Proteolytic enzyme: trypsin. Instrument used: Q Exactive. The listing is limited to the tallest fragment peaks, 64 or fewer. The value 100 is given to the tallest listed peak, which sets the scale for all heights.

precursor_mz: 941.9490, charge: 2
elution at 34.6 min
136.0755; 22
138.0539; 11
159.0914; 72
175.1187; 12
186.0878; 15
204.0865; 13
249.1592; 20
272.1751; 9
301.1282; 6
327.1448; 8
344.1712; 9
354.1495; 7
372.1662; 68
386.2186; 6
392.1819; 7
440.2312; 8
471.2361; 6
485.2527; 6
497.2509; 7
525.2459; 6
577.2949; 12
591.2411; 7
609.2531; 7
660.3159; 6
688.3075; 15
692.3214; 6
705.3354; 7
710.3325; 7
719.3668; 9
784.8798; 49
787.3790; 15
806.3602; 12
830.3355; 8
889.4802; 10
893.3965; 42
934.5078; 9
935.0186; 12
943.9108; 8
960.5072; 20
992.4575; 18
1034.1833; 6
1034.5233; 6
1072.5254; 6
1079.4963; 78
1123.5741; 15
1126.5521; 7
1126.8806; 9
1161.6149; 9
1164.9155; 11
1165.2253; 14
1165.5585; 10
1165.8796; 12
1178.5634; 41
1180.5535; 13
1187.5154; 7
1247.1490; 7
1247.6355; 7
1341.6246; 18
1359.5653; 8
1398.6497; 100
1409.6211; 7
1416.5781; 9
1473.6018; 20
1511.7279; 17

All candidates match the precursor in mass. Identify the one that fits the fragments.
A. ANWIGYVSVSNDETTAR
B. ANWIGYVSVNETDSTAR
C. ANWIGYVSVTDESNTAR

Answer: A
The counts of b and y ions that match are 15 for A, 12 for B and 12 for C.

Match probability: 0.99
Peak labels: 136.0755 -> imm. Y | 159.0914 -> imm. W | 175.1187 -> y1 | 186.0878 -> b2 | 301.1282 -> internal NW | 344.1712 -> a3 | 372.1662 -> b3 | 471.2361 -> internal NWIG | 485.2527 -> b4 | 525.2459 -> b5-17 | 577.2949 -> y5 | 688.3075 -> b6-17 | 692.3214 -> y6 | 705.3354 -> b6 | 787.3790 -> b7-17 | 806.3602 -> y7 | 893.3965 -> y8 | 992.4575 -> y9 | 1079.4963 -> y10 | 1178.5634 -> y11 | 1341.6246 -> y12 | 1398.6497 -> y13 | 1511.7279 -> y14